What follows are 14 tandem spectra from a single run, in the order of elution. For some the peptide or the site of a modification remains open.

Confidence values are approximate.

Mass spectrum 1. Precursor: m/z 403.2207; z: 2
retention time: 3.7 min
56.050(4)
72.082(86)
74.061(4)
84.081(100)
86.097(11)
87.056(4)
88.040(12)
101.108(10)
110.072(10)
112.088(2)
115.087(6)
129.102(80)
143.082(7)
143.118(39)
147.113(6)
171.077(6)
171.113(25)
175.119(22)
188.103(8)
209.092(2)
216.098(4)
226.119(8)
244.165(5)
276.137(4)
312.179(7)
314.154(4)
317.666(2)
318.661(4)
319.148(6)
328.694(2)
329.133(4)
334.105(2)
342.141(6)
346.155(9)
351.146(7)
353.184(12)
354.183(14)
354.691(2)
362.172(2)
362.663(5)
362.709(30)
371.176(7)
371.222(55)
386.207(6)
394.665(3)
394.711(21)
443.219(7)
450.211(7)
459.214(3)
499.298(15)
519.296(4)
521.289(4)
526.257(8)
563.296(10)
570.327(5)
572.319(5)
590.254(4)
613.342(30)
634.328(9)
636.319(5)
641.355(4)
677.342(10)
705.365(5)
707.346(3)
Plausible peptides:
1. VADM[+15.9949]KPK with an M+1 precursor, probability 70%
Fragment matches: 147.113 y1 +K | 244.165 y2 +P | 519.296 y4 +M[+15.9949]K | 634.328 y5 +D | 317.666 y5++ | 705.365 y6 +A | 353.184 y6++ | 171.113 b2 +VA | 129.102 y1-H2O | 570.327 y5-CH4SO | 143.118 a2 | 334.105 int. ADM[+15.9949] | 72.082 immonium V | 84.081 immonium K-NH3 | 88.040 immonium D | 101.108 immonium K

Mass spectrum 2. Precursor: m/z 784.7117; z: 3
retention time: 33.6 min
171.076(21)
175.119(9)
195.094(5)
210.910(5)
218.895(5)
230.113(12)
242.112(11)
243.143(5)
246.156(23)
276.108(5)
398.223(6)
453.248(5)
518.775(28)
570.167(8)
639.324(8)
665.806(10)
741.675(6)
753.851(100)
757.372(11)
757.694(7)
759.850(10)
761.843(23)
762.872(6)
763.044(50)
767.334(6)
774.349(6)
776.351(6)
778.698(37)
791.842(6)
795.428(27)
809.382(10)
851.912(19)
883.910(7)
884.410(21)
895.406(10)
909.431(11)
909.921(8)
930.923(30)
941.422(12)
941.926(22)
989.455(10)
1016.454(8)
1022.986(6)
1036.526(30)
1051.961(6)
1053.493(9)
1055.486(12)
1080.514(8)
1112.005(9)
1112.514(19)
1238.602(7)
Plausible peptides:
1. KNNLDAIHDTVHEM[+15.9949]ARDEAR with an M+1 precursor, probability 85%
Mods: oxidation on M14 | Chemical formula: C95H155N33O35S | Bond coverage: 8 of 19 | Order not fixed by the main ion series: N3-L4, A6-I7, H8-D9, T10-E18
Fragment matches: 175.119 y1 +R | 246.156 y2 +A | 665.806 y11++ | 791.842 y13++ +HD | 883.910 y15++ +AI | 941.422 y16++ +D | 1112.005 y19++ +NNL | 741.675 y19+++ | 243.143 b2 +KN | 759.850 y13-CH4SO++ | 851.912 y15-CH4SO++ | 989.455 y17-NH3++ | 763.044 precursor-CH4SO+++ | 778.698 precursor-NH3+++ | 884.410 y15++ isotope | 941.926 y16++ isotope | 1112.514 y19++ isotope

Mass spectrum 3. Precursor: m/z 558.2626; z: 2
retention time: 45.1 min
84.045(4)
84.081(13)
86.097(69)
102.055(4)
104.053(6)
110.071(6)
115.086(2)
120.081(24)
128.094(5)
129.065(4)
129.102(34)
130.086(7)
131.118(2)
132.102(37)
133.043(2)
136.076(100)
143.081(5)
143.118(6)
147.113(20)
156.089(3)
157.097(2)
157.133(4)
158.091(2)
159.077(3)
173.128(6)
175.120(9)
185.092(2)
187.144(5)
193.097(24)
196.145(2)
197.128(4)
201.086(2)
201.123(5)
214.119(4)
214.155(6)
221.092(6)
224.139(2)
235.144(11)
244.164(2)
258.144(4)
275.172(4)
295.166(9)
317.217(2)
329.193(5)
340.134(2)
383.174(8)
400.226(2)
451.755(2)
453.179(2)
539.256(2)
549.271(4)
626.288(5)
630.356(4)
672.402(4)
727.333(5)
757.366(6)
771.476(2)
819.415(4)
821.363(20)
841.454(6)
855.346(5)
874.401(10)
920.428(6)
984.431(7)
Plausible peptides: not identified

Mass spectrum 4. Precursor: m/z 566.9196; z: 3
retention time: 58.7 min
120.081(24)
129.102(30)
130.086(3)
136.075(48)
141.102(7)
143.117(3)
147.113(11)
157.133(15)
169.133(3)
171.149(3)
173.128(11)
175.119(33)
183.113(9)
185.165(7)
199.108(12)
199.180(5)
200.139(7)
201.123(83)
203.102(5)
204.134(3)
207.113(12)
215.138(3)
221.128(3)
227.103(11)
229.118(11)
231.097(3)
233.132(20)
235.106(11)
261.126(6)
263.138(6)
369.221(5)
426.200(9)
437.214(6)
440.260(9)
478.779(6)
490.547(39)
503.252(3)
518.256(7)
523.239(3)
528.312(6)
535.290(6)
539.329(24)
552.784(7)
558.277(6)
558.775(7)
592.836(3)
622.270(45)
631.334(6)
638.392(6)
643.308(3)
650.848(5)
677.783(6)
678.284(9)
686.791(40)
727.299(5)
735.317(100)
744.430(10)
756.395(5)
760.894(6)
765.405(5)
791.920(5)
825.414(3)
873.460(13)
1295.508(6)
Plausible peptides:
1. DLPENYDREEFDR with an M+1 precursor, probability 99%
Mods: none | Chemical formula: C72H104N20O28 | Bond coverage: 6 of 12 | Order not fixed by the main ion series: D1-L2, N5-D7, R8-E10, F11-D12
Fragment matches: 175.119 y1 +R | 437.214 y3 +FD | 426.200 y6++ +REE | 622.270 y9++ +NYD | 686.791 y10++ +E | 735.317 y11++ +P | 490.547 y11+++ | 229.118 b2 +DL | 677.783 y10-H2O++ | 201.123 a2 | 199.108 int. PE-CO | 227.103 int. PE | 120.081 immonium F | 136.075 immonium Y | 678.284 y10-H2O++ isotope

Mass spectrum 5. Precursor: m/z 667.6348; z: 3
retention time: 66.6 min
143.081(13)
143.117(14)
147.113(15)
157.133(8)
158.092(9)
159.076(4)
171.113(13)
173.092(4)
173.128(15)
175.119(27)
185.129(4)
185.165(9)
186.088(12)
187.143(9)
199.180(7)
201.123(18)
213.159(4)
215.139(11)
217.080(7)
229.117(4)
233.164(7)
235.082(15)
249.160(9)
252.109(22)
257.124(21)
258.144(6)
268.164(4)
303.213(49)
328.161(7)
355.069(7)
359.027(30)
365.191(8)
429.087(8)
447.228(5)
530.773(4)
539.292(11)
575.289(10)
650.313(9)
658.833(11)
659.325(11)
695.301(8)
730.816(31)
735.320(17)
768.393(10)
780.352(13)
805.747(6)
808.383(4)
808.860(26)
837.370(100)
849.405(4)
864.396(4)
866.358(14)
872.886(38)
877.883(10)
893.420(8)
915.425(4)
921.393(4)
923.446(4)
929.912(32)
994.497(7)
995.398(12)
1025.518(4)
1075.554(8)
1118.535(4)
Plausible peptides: none found

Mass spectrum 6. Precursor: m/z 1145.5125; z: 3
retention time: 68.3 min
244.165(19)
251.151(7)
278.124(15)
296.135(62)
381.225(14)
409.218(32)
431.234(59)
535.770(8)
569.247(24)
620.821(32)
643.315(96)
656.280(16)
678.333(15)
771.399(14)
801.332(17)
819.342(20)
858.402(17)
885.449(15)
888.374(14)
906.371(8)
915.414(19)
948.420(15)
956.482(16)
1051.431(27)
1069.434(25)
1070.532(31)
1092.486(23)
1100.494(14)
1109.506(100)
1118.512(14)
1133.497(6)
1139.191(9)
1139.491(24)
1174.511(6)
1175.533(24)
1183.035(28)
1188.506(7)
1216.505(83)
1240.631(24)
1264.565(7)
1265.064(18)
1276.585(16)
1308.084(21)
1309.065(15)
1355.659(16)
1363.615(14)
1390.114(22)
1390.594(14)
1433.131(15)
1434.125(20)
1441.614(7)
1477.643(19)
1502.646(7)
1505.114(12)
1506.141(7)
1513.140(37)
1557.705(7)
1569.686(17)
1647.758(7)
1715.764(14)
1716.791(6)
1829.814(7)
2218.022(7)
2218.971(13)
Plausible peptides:
1. ASHLC[+57.0215]SYSYFPQYNGTSDDGINANKPDGQAR with an M+1 precursor, probability 99%
Mods: carbamidomethylation on C5 | Chemical formula: C146H213N43O52S | Bond coverage: 22 of 30 | Order not fixed by the main ion series: A1-S2, P11-Q12, S17-D18, G20-I21, P26-D27, G28-R31
Fragment matches: 431.234 y4 | 643.315 y6 +PD | 771.399 y7 +K | 885.449 y8 +N | 956.482 y9 +A | 1070.532 y10 +N | 535.770 y10++ | 1240.631 y12 +GI | 620.821 y12++ | 1355.659 y13 +D | 678.333 y13++ | 1557.705 y15 +SD | 1715.764 y17 +GT | 858.402 y17++ | 1829.814 y18 +N | 915.414 y18++ | 2218.022 y21 +PQY | 1109.506 y21++ | 1183.035 y22++ +F | 1264.565 y23++ +Y | 1308.084 y24++ +S | 1433.131 y26++ +SY | 1513.140 y27++ +C[+57.0215] | 1569.686 y28++ +L | 1092.486 y29+++ +H | 296.135 b3 +ASH | 409.218 b4 +L | 569.247 b5 +C[+57.0215] | 656.280 b6 +S | 819.342 b7 +Y | 906.371 b8 +S | 1069.434 b9 +Y | 1216.505 b10 +F | 1441.614 b12 +PQ | 888.374 b15++ +YNG | 1100.494 y21-H2O++ | 1174.511 y22-NH3++ | 278.124 b3-H2O | 801.332 b7-H2O | 1051.431 b9-H2O | 381.225 a4 | 1188.506 a10 | 1139.491 precursor-NH3+++ | 251.151 int. HL | 1265.064 y23++ isotope

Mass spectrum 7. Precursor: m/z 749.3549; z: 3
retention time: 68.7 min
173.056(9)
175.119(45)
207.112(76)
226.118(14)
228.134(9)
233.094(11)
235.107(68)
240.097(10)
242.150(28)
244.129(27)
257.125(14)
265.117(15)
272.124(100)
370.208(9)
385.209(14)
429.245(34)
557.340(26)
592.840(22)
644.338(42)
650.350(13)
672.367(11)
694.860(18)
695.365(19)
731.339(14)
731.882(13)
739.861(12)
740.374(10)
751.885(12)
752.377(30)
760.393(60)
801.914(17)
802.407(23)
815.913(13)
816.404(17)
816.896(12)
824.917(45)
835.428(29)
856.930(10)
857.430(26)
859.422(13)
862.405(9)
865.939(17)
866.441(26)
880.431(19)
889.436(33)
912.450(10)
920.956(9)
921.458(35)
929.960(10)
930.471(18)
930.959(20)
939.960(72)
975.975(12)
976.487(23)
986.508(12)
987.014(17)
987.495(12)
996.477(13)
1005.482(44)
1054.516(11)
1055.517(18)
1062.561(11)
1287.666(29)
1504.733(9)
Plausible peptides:
1. AYMTEEGYDEVMGARPLRR with an M+2 precursor, probability 99%
Mods: none | Chemical formula: C95H150N28O31S2 | Bond coverage: 9 of 18 | Order not fixed by the main ion series: A1-Y2, E10-R18
Fragment matches: 175.119 y1 +R | 592.840 y10++ | 650.350 y11++ +D | 731.882 y12++ +Y | 760.393 y13++ +G | 824.917 y14++ +E | 889.436 y15++ +E | 939.960 y16++ +T | 1005.482 y17++ +M | 235.107 b2 +AY | 751.885 y13-NH3++ | 815.913 y14-H2O++ | 816.404 y14-NH3++ | 880.431 y15-H2O++ | 930.959 y16-H2O++ | 996.477 y17-H2O++ | 207.112 a2

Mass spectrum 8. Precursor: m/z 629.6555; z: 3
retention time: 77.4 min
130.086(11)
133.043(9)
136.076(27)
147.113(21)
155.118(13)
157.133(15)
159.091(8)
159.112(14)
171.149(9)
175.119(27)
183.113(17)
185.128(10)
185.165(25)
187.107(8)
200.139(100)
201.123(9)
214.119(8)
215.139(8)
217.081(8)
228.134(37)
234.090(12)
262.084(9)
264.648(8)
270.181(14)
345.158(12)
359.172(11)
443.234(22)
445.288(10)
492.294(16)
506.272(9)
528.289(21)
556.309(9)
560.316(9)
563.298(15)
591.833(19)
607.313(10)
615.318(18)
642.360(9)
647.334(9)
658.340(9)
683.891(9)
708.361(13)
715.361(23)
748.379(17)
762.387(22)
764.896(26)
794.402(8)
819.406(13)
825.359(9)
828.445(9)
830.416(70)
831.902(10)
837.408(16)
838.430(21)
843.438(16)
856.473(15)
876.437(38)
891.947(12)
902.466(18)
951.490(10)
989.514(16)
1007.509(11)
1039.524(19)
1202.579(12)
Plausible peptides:
1. C[+57.0215]TEEALAAAIDVAKPGNR with an M+1 precursor, probability 90%
Mods: carbamidomethylation on C1 | Chemical formula: C78H132N24O28S | Bond coverage: 8 of 17 | Order not fixed by the main ion series: C1-T2, A5-L6, A8-I10, D11-V12, A13-K14, P15-N17
Fragment matches: 175.119 y1 +R | 443.234 y4 +PGN | 642.360 y6 +AK | 856.473 y8 +DV | 556.309 y11++ +AAI | 591.833 y12++ +A | 683.891 y14++ +AL | 262.084 b2 +C[+57.0215]T | 762.387 b15-NH3++ | 133.043 a1 | 234.090 a2

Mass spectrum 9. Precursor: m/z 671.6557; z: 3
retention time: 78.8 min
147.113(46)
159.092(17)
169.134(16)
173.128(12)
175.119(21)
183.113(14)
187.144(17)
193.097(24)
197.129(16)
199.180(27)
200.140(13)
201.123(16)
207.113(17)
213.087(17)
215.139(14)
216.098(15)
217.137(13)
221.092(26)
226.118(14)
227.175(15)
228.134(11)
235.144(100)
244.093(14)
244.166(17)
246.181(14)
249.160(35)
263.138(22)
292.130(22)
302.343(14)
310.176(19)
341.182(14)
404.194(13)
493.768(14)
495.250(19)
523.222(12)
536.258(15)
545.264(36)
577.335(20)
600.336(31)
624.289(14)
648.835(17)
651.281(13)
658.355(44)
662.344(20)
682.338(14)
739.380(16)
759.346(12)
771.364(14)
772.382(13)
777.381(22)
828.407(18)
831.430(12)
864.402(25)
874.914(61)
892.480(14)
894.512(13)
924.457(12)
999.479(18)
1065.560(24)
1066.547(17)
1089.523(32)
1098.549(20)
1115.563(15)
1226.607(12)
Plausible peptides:
1. YVGVNDHQVDLFEGQYK with an M+2 precursor, probability 98%
Mods: none | Chemical formula: C91H131N23O29 | Bond coverage: 11 of 16 | Order not fixed by the main ion series: G3-D6, D10-L11, G14-Q15
Fragment matches: 147.113 y1 +K | 310.176 y2 +Y | 495.250 y4 +GQ | 624.289 y5 +E | 771.364 y6 +F | 999.479 y8 +DL | 1098.549 y9 +V | 1226.607 y10 +Q | 682.338 y11++ +H | 874.914 y15++ | 924.457 y16++ +V | 263.138 b2 +YV | 235.144 a2

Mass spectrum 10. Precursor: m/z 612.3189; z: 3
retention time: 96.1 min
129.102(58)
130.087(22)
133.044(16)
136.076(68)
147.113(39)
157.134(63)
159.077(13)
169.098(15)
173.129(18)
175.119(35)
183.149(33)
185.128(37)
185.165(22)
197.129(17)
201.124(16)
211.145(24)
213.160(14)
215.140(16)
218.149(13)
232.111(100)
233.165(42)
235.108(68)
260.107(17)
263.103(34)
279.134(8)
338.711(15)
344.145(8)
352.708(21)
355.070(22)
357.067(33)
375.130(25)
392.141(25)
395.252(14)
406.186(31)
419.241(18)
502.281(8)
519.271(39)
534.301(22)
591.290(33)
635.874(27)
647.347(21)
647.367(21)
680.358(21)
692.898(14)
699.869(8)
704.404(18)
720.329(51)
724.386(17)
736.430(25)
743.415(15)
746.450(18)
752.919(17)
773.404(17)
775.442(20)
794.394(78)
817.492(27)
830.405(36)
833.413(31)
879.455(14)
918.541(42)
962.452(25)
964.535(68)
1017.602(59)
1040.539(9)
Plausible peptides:
1. VLKDAGMDPIFQLAC[+57.0215]R with an M+1 precursor, probability 90%
Mods: carbamidomethylation on C15 | Chemical formula: C80H132N22O23S2 | Bond coverage: 6 of 15 | Order not fixed by the main ion series: V1-L2, K3-D8, P9-I10, F11-Q12, A14-C15
Fragment matches: 175.119 y1 +R | 406.186 y3 +AC[+57.0215] | 519.271 y4 +L | 794.394 y6 +FQ | 213.160 b2 +VL | 830.405 b8 | 1040.539 b10 +PI | 185.165 a2 | 133.044 immonium C(cam)

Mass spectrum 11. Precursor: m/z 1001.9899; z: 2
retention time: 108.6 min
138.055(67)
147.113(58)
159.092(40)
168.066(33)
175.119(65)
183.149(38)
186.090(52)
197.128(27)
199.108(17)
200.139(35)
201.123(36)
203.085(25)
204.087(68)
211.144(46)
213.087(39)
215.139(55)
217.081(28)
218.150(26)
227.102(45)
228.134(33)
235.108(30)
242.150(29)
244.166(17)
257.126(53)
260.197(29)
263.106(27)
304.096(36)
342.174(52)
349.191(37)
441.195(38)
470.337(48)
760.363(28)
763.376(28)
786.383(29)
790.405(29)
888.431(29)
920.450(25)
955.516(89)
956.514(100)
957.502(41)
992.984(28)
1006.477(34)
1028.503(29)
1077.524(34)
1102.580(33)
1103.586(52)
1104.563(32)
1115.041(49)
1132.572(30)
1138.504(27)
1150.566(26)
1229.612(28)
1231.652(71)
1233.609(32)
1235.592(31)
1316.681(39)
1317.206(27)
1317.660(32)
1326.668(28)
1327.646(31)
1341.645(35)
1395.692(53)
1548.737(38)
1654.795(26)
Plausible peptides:
1. VNQIGTLTETFDAIEMAK with a sodium ion in place of a proton (+21.982 Da); the site is not settled, probability 40%
Fragment matches: 147.113 y1 +K | 218.150 y2 +A | 349.191 y3 +M | 1548.737 y14 | 342.174 b3 +VNQ | 956.514 b9 | 1341.645 b12 +TFD[+21.9819] | 1654.795 b15 +AIE | 200.139 y2-H2O | 201.123 y2-NH3 | 992.984 precursor-H2O++

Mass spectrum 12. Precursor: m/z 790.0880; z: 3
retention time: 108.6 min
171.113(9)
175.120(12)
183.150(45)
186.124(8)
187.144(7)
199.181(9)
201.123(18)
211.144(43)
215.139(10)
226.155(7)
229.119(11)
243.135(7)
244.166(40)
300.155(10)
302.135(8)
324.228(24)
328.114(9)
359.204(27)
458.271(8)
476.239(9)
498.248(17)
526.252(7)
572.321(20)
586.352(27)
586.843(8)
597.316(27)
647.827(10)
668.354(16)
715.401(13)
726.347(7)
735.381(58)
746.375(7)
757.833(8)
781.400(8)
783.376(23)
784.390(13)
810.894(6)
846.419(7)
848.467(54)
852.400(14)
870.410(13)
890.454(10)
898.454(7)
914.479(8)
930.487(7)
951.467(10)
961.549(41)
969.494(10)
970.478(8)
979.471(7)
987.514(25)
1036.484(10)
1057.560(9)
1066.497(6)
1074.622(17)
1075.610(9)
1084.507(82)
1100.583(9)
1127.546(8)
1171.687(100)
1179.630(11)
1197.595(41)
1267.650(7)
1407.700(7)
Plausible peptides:
1. LPDDVVEKLEELGSQESAALPK with an M+1 precursor, probability 90%
Mods: none | Chemical formula: C103H171N25O38 | Bond coverage: 9 of 21 | Order not fixed by the main ion series: L1-P2, D3-V5, V6-E11, S14-Q15, S17-A18, A19-L20, P21-K22
Fragment matches: 244.166 y2 +PK | 586.352 y6 | 715.401 y7 +E | 930.487 y9 +SQ | 987.514 y10 +G | 1100.583 y11 +L | 914.479 y17++ | 211.144 b2 +LP | 1267.650 b11 | 970.478 b18++ | 226.155 y2-H2O | 969.494 y10-H2O | 183.150 a2 | 300.155 int. ELG | 328.114 int. PDD | 526.252 int. PDDVV

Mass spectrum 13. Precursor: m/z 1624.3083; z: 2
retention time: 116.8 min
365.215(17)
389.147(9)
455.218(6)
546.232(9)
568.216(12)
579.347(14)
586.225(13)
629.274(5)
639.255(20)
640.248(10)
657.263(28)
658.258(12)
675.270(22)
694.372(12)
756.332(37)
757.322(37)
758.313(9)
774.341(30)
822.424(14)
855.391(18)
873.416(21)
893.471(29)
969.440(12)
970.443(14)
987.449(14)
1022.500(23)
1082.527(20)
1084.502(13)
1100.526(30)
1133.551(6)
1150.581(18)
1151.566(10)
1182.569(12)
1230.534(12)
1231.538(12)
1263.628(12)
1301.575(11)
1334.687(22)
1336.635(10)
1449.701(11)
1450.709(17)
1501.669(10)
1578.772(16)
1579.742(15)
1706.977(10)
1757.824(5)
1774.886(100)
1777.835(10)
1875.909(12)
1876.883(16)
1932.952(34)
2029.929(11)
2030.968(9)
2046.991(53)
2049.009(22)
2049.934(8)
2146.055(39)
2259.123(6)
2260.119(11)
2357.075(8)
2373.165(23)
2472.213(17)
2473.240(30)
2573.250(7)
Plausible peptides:
1. EC[+57.0215]VNTAVVNIVNGTPVEDALQEAQDTLAFK with an M+2 precursor, probability 99%
Mods: carbamidomethylation on C2 | Chemical formula: C139H225N37O50S | Bond coverage: 21 of 29 | Order not fixed by the main ion series: E1-V3, N4-A6, P15-V16, T26-L27, A28-K30
Fragment matches: 365.215 y3 +AFK | 579.347 y5 +TL | 694.372 y6 +D | 822.424 y7 +Q | 893.471 y8 +A | 1022.500 y9 +E | 1150.581 y10 +Q | 1263.628 y11 +L | 1334.687 y12 +A | 1449.701 y13 +D | 1578.772 y14 +E | 1774.886 y16 +PV | 1875.909 y17 +T | 1932.952 y18 +G | 2046.991 y19 +N | 2146.055 y20 +V | 2259.123 y21 +I | 2373.165 y22 +N | 2472.213 y23 +V | 389.147 b3 +EC[+57.0215]V | 675.270 b6 +NTA | 774.341 b7 +V | 873.416 b8 +V | 987.449 b9 +N | 1100.526 b10 +I | 1133.551 y10-NH3 | 1757.824 y16-NH3 | 2029.929 y19-NH3 | 586.225 b5-H2O | 657.263 b6-H2O | 658.258 b6-NH3 | 756.332 b7-H2O | 757.322 b7-NH3 | 855.391 b8-H2O | 969.440 b9-H2O | 970.443 b9-NH3 | 1082.527 b10-H2O | 1182.569 b11-NH3 | 1450.709 y13 isotope | 2260.119 y21 isotope

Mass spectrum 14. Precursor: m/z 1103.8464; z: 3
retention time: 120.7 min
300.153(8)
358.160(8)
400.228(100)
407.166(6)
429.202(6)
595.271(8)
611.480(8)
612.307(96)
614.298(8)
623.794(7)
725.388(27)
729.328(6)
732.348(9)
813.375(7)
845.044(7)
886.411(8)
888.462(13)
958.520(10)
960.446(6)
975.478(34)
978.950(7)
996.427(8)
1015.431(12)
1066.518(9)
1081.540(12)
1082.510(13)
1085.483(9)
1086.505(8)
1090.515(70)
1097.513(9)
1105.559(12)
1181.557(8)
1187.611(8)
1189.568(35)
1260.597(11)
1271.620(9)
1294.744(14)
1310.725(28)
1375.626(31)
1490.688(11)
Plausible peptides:
1. ALEDPSSEWGDKIMELMDAVDSYIPDPQR with an M+2 precursor, probability 90%
Mods: none | Chemical formula: C143H219N35O51S2 | Bond coverage: 11 of 28 | Order not fixed by the main ion series: A1-D4, P5-W9, G10-M17, P25-D26, P27-R29
Fragment matches: 400.228 y3 +PQR | 612.307 y5 +PD | 725.388 y6 +I | 888.462 y7 +Y | 975.478 y8 +S | 1090.515 y9 +D | 1189.568 y10 +V | 1260.597 y11 +A | 1375.626 y12 +D | 429.202 b4 | 1015.431 b9 | 595.271 b6-H2O | 1097.513 precursor-NH3+++ | 358.160 int. LED

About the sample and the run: Digestion enzyme: trypsin.